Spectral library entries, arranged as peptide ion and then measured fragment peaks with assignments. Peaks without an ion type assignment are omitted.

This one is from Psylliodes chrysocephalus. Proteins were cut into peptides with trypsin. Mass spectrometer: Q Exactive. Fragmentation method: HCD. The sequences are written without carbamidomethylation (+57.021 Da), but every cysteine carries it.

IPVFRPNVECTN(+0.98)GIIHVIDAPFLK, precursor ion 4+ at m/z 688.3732
197.129/20 internal PV
211.144/21 b2
213.160/10 internal VI
260.196/17 y2
316.165/9 internal APF
504.321/19 y4
520.302/32 y9++
575.358/41 y5
576.841/9 y10++
660.103/79 y23++++
660.351/100 y23++++ 13C
661.898/21 y12++
690.379/17 y6
719.411/16 y13++
743.364/22 b13++
769.929/16 y14++
799.898/10 b14++
803.467/46 y7
814.427/68 y21+++
847.452/64 y22+++
849.948/21 y15++
879.805/65 y23+++
902.534/37 y8
974.492/9 b17++
1039.597/24 y9
Probability correct: 0.98

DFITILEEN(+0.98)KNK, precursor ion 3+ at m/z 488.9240
120.081/100 immonium F
129.102/33 y1-H2O
130.086/8 y1-NH3
147.113/16 y1
235.107/94 a2
261.157/15 y2
263.102/23 b2
389.248/9 y3
438.227/16 y7++
545.299/18 y9++
601.832/11 y10++
633.317/7 y5
762.359/19 y6
875.448/28 y7
988.526/8 y8
Probability correct: 0.95

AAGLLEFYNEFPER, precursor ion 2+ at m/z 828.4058
120.081/43 immonium F
136.076/30 immonium Y
143.082/16 b2
143.118/18 internal GL-CO
171.113/10 internal GL
175.119/25 y1
199.181/15 internal LL-CO
200.103/66 b3
215.139/8 internal LE-CO
227.176/13 internal LL
242.150/20 internal AGL
243.133/13 internal LE
284.196/12 internal GLL
285.192/68 a4
313.187/56 b4
355.234/13 internal AGLL
384.187/11 y3-NH3
398.275/20 a5
401.214/58 y3
426.273/14 b5
548.283/43 y4
555.319/9 b6
677.325/12 y5
791.369/37 y6
954.433/62 y7
1101.501/83 y8
1212.530/11 y9-H2O
1213.517/8 y9-NH3
1230.543/100 y9
1343.627/69 y10
Probability correct: 0.99

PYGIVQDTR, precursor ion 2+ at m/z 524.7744
84.045/8 immonium Q-NH3
86.097/100 immonium L/I
101.071/12 immonium Q
112.087/5 immonium R-NH3
136.075/16 immonium Y
158.092/11 y1-NH3
175.119/96 y1
233.128/47 a2
259.141/33 y2-NH3
261.124/15 b2
276.166/38 y2
318.142/21 b3
618.319/20 y5
788.427/44 y7
934.447/5 y8-NH3
951.477/21 y8
Probability correct: 0.99

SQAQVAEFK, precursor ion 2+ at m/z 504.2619
84.045/3 immonium E-H2O
84.081/9 immonium K-NH3
102.056/6 immonium E
120.081/6 immonium F
129.102/17 y1-H2O
130.087/4 y1-NH3
147.113/20 y1
188.103/9 a2
198.087/3 b2-H2O
199.071/18 b2-NH3
216.098/100 b2
270.107/2 b3-NH3
287.135/18 b3
294.181/33 y2
299.170/8 internal AQV
300.154/3 internal VAE
370.207/3 internal AQVA
405.213/6 y3-H2O
423.223/7 y3
451.739/3 y8-H2O++
494.262/23 y4
593.329/23 y5
704.356/10 y6-NH3
721.387/14 y6
792.426/60 y7
903.448/9 y8-NH3
Probability correct: 0.99